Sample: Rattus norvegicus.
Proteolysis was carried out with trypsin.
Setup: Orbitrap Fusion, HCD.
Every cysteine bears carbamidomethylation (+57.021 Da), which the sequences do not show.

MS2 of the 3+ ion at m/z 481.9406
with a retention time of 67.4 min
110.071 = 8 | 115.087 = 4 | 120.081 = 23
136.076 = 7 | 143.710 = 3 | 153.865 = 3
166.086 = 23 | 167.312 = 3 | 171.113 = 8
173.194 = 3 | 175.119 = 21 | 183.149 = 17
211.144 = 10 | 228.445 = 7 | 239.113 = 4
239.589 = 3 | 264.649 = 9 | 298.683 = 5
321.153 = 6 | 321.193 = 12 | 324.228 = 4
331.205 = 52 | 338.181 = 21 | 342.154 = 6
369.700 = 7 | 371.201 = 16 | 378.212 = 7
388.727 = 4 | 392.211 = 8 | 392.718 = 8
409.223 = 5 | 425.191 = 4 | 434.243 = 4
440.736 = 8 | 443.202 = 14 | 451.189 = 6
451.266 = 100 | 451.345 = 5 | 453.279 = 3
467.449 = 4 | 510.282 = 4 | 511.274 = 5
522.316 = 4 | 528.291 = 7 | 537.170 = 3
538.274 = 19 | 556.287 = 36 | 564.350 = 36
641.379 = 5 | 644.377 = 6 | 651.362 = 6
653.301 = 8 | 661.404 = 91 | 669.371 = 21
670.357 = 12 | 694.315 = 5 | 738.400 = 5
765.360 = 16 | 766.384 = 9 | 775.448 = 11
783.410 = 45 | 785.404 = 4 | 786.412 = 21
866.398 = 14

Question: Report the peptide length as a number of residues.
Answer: 12 amino acid residues.

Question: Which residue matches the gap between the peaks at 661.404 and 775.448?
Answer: The gap is 114.044, which matches asparagine (N), residue mass 114.043.

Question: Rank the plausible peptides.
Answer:
- FGHTLINPLLYR, probability 99%

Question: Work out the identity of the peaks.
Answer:
175.119,y1
338.181,y2
451.266,y3
564.350,y4
661.404,y5
331.205,y5²⁺
775.448,y6
342.154,b3
443.202,b4
556.287,b5
669.371,b6
783.410,b7
392.211,b7²⁺
440.736,b8²⁺
321.153,y2-NH3
434.243,y3-NH3
644.377,y5-NH3
425.191,b4-H2O
538.274,b5-H2O
651.362,b6-H2O
766.384,b7-NH3
528.291,a5
641.379,a6
183.149,int(PL-CO)
211.144,int(PL)
239.113,int(HT)
324.228,int(PLL)
110.071,imm. H
120.081,imm. F
136.076,imm. Y

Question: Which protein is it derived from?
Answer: Peroxidasin (Pxdn, A0A0G2JWB6), residues 1069 to 1080.